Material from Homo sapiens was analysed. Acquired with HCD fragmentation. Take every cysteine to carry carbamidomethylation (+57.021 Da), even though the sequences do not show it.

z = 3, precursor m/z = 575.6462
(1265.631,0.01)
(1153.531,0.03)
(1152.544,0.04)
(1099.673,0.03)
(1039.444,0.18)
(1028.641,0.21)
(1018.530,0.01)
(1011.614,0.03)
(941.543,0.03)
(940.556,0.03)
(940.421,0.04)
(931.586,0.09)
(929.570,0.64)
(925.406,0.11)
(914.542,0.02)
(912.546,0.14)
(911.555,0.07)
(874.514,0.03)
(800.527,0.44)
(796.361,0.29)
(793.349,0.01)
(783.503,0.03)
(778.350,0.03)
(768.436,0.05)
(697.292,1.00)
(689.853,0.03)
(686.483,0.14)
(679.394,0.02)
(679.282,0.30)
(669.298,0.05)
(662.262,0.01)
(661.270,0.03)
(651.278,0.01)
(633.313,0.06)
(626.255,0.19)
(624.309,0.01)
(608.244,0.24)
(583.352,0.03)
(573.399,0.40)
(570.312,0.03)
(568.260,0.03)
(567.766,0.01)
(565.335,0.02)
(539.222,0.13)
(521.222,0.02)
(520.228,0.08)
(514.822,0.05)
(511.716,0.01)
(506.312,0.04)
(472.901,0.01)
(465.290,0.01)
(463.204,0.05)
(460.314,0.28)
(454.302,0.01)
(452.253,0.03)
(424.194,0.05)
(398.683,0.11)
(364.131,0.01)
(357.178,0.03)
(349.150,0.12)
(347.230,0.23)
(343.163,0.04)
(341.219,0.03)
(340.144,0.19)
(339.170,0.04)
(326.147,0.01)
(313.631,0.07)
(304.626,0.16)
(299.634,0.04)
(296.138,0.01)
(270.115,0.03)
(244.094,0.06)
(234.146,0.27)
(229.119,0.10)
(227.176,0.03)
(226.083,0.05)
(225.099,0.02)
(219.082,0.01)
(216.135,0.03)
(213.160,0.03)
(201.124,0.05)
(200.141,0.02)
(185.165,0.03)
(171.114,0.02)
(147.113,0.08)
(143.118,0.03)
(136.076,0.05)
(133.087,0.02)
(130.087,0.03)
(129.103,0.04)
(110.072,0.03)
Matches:
1) HSAQDSAVENLLLLSK (99%)
Modifications: none
Formula: C74H125N21O26
Monoisotopic mass: 1723.9105 Da
Bond coverage: 14 of 15
Neutral mass: 1723.917 Da
Stretches of unproven order: H1-S2
Assigned peaks:
m/z 110.072: imm H
m/z 129.103: y1-18
m/z 130.087: y1-17
m/z 143.118: internal AV-28
m/z 147.113: y1
m/z 171.114: internal AV
m/z 201.124: internal LS
m/z 216.135: y2-18
m/z 225.099: b2
m/z 227.176: internal LL
m/z 229.119: internal VE
m/z 234.146: y2
m/z 244.094: internal QD
m/z 270.115: b5(2+)
m/z 296.138: b3
m/z 304.626: b6-18(2+)
m/z 313.631: b6(2+)
m/z 339.170: internal ENL-18
m/z 340.144: b7-18(2+)
m/z 341.219: internal NLL
m/z 343.163: internal VEN
m/z 347.230: y3
m/z 349.150: b7(2+)
m/z 357.178: internal ENL
m/z 398.683: b8(2+)
m/z 424.194: b4
m/z 454.302: internal NLLL
m/z 460.314: y4
m/z 463.204: b9(2+)
m/z 465.290: y8(2+)
m/z 506.312: y9-17(2+)
m/z 511.716: b10-17(2+)
m/z 514.822: y9(2+)
m/z 520.228: b10(2+)
m/z 539.222: b5
m/z 567.766: b11-18(2+)
m/z 568.260: b11-17(2+)
m/z 573.399: y5
m/z 608.244: b6-18
m/z 624.309: b12-18(2+)
m/z 626.255: b6
m/z 633.313: b12(2+)
m/z 669.298: a7
m/z 679.282: b7-18
m/z 686.483: y6
m/z 689.853: b13(2+)
m/z 697.292: b7
m/z 778.350: b8-18
m/z 783.503: y7-17
m/z 796.361: b8
m/z 800.527: y7
m/z 911.555: y8-18
m/z 912.546: y8-17
m/z 925.406: b9
m/z 929.570: y8
m/z 1011.614: y9-17
m/z 1028.641: y9
m/z 1039.444: b10
m/z 1099.673: y10